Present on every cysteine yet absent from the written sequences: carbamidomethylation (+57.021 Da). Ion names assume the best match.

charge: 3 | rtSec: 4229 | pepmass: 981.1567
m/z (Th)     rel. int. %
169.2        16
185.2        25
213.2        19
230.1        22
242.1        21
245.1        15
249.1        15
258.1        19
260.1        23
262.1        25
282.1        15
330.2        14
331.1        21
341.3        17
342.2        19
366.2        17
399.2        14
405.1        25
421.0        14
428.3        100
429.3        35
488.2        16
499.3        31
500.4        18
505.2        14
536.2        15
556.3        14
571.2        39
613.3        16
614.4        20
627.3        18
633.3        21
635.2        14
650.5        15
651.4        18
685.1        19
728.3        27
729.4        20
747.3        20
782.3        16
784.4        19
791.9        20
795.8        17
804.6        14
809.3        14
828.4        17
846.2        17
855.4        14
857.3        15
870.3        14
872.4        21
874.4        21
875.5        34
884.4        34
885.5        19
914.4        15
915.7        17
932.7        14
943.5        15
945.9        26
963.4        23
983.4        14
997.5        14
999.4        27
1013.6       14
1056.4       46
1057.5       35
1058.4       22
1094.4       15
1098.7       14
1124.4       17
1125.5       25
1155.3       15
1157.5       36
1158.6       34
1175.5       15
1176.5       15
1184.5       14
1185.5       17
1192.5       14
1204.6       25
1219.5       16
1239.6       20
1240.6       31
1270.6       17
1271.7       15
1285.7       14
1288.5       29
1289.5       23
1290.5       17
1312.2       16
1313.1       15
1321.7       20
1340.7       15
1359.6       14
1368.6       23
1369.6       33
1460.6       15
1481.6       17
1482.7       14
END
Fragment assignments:
242.1 b2
260.1 y2
331.1 y3
428.3 y4
429.3 y4 M+1
499.3 y5
614.4 y6
633.3 b5
728.3 y7
791.9 b13^2
874.4 b7
884.4 y9
885.5 y9 M+1
943.5 b8-18 or b16^2
999.4 y10
1056.4 y11
1057.5 y11 M+1
1098.7 y21^2 or b20-18^2
1157.5 y12
1239.6 b10
1288.5 y13
1289.5 y13 M+1
1359.6 y14
1368.6 b11
1460.6 y15
1481.6 b12
1482.7 b12 M+1
Match: KIVEYLQSYDEITAMTGDGVNDAPALK (confident)
PTMs: none
Matched intensity: 35%
Bond coverage: 18 of 26
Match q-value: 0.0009
Protein match: Sarcoplasmic/endoplasmic reticulum calcium ATPase 1 (ATP2A1, O14983)
Residues the ladder does not order: K1-I2, V3-Y5, L6-Q7, S8-D10, G19-V20, L26-K27

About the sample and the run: Sample: Homo sapiens. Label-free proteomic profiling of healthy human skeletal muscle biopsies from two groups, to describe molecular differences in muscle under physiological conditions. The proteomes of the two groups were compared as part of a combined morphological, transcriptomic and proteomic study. The sample: material: skeletal muscle biopsy; clinical group: healthy (no neuromuscular disorder); extract: whole tissue protein lysate, tryptic digest. The protease here was trypsin. MS2 spectra: HCD, acquired on Orbitrap Fusion Lumos. Expect fragment mass errors of up to 0.5 m/z.